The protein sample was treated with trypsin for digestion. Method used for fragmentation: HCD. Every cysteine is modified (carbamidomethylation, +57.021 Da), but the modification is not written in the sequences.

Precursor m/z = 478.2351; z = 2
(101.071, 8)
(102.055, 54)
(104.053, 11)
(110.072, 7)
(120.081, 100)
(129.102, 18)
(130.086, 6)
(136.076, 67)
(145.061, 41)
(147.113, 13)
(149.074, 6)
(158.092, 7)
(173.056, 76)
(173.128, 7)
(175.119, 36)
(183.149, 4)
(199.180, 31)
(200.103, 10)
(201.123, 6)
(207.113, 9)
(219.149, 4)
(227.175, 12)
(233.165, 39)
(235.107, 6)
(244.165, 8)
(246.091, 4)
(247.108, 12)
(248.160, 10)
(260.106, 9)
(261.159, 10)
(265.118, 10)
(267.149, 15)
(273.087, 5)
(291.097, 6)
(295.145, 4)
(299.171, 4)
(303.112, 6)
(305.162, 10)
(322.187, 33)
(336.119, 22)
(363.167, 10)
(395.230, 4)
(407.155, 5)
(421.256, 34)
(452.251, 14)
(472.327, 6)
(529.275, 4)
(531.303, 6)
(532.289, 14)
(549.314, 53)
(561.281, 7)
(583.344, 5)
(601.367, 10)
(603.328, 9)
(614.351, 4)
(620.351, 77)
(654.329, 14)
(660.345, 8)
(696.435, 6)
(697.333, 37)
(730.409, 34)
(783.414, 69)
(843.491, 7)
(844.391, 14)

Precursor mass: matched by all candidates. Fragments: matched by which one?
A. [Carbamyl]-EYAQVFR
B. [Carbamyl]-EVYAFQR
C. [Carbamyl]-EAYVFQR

Choice A ([Carbamyl]-EYAQVFR). The number of matched b and y ions is 9 for A, 3 for B and 5 for C.

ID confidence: 99%
Ion assignments:
ion	m/z
y1	175.119
y2	322.187
y3	421.256
y4	549.314
y5	620.351
y6	783.414
b1	173.056
b2	336.119
b3	407.155
y1-NH3	158.092
y2-NH3	305.162
y4-H2O	531.303
y4-NH3	532.289
y5-NH3	603.328
a1	145.061
internal AQ	200.103
internal YA-CO	207.113
internal YA	235.107
internal AQV	299.171
internal YAQ	363.167
imm Q	101.071
imm E	102.055
imm F	120.081
imm Y	136.076